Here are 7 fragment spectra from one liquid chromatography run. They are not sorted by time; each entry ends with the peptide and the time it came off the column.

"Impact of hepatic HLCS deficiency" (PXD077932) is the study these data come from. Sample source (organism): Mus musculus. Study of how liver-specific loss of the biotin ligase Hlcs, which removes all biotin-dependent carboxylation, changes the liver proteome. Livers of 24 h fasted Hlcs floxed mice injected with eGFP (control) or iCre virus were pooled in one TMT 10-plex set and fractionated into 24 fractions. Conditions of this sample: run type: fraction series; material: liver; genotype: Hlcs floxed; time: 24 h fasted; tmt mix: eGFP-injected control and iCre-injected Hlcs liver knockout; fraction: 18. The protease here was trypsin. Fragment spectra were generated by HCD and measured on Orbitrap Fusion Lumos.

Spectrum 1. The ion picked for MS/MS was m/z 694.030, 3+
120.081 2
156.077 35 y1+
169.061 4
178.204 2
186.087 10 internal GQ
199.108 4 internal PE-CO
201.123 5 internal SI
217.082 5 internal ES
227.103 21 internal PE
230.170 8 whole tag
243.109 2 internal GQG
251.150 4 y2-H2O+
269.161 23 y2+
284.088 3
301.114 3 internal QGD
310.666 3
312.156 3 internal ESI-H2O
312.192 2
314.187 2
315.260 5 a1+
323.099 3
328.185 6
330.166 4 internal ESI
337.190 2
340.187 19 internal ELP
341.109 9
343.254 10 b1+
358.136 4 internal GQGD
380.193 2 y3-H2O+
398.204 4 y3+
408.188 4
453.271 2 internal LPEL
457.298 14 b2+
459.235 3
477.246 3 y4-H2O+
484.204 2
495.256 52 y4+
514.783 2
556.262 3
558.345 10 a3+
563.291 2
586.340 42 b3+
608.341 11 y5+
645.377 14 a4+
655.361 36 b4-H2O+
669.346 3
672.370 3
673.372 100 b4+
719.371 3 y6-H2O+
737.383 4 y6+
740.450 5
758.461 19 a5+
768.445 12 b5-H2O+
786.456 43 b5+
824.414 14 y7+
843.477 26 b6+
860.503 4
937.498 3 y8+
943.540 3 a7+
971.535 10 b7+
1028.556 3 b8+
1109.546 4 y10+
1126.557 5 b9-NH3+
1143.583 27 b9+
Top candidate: (+229.16)-INESIGQGDLSELPELH [very strong, 99%]
Recorded at 64.6 min

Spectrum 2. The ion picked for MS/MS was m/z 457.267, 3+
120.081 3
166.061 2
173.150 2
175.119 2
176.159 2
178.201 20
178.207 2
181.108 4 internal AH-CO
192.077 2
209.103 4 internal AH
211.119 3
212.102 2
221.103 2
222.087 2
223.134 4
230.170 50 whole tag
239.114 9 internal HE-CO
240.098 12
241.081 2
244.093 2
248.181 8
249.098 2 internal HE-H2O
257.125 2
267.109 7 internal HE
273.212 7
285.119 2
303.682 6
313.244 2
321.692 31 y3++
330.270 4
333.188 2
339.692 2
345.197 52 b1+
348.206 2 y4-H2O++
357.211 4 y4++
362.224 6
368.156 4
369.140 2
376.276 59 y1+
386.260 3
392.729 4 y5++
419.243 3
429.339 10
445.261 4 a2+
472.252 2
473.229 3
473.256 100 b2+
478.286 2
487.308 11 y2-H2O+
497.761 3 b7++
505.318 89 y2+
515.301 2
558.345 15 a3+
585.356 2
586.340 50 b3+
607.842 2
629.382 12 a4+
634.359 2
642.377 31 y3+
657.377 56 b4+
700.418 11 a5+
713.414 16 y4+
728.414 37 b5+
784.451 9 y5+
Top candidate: (+229.16)-N(+0.98)QIAAHEK(+229.16) [very strong, 99%]
Recorded at 26.1 min

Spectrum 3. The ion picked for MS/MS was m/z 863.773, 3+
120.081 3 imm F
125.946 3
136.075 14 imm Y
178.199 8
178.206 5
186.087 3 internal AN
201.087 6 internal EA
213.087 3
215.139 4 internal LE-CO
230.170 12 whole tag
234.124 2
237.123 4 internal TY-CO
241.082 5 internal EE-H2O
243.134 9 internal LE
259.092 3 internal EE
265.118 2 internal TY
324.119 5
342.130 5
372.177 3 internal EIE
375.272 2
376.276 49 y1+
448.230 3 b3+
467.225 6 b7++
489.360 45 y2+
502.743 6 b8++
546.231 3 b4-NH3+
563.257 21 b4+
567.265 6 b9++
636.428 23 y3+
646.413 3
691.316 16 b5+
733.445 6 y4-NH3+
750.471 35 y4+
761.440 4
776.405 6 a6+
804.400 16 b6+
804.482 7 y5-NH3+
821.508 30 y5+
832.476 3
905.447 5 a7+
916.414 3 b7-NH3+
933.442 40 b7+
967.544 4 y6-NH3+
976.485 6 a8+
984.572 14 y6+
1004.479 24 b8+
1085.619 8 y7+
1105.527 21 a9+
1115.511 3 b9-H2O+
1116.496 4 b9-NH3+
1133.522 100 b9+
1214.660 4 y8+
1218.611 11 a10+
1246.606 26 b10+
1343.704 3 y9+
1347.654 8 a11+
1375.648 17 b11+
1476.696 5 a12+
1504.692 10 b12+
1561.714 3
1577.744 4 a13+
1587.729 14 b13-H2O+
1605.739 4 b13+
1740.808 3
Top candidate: RYQDQLEAEIEETYANFIK(+229.16) [very strong, 99%]
Recorded at 77.7 min

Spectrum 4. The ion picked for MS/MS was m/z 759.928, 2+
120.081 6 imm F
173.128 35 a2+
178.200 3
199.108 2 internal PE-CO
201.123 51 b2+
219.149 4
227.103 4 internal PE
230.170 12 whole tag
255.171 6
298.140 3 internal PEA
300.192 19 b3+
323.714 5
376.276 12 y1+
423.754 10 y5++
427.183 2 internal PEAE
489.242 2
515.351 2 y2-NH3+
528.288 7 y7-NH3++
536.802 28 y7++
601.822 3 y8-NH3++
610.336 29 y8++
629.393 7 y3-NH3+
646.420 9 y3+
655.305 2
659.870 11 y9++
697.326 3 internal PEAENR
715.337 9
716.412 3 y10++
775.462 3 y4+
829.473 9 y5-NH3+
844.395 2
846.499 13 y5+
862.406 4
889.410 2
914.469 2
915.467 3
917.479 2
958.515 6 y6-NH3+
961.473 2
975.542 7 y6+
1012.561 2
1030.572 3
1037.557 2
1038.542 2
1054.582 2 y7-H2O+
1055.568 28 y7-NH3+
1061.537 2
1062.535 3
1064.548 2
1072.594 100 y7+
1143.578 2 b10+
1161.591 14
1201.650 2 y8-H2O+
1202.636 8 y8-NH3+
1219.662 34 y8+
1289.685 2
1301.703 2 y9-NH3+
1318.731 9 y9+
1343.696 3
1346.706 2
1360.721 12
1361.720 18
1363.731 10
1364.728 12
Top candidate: SLVFPEAENRK(+229.16) [very strong, 99%]
Recorded at 42.9 min

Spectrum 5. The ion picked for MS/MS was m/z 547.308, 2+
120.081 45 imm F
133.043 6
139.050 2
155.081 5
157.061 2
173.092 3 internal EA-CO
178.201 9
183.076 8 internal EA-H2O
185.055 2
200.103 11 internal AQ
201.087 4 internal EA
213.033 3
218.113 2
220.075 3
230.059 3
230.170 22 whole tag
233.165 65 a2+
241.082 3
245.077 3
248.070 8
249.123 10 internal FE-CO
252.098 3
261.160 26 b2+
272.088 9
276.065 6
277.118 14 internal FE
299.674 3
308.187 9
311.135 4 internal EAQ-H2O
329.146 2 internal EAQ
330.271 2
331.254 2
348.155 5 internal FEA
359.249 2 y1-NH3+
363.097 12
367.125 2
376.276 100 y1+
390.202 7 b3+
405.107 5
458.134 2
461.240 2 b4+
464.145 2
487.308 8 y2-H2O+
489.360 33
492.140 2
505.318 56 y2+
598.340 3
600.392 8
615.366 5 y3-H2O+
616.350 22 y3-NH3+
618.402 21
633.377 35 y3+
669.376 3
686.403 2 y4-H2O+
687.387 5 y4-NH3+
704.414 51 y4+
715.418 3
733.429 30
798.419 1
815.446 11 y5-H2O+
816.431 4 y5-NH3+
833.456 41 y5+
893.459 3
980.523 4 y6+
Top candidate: LFEAQEK(+229.16) [very strong, 99%]
Recorded at 35.0 min

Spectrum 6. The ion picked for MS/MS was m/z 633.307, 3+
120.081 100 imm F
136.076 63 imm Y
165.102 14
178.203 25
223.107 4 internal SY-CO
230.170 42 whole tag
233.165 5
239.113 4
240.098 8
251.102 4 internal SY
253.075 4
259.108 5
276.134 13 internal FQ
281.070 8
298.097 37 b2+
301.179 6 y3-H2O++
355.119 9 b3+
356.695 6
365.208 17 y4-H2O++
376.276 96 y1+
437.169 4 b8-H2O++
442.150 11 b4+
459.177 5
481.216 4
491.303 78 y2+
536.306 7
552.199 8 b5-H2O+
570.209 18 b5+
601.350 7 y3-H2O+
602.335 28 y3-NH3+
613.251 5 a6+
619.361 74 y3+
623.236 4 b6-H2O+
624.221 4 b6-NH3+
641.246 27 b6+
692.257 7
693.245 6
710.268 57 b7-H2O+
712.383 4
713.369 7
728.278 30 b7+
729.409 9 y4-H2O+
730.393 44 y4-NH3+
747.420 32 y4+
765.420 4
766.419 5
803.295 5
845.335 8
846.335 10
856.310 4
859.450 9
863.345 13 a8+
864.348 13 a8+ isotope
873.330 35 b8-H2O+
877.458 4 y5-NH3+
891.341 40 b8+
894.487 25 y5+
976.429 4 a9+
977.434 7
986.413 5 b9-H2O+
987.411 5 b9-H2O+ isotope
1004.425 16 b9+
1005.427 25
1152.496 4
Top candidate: C(+57.02)HGSQASYLFQQDK(+229.16) [very strong, 99%]
Recorded at 42.7 min

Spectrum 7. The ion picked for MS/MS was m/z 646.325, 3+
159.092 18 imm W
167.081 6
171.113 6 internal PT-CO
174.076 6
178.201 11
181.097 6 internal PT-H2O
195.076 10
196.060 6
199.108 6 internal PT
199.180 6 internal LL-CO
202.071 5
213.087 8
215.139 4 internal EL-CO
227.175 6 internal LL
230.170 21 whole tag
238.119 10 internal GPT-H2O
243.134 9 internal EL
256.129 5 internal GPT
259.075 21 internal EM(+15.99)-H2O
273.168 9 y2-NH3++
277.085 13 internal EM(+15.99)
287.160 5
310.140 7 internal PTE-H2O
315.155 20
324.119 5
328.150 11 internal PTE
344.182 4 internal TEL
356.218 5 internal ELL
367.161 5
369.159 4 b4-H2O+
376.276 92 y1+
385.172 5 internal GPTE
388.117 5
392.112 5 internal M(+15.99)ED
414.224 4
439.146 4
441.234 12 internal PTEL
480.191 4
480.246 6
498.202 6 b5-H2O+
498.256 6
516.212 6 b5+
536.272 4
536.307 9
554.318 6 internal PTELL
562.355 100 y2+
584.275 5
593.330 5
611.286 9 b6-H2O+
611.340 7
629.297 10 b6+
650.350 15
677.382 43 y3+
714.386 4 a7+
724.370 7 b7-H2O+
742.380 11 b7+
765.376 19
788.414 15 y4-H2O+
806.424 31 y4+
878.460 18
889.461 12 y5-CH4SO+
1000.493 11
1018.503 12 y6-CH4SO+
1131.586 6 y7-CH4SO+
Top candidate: MGPTELLIEM(+15.99)EDWK(+229.16) [very strong, 99%]
Recorded at 67.5 min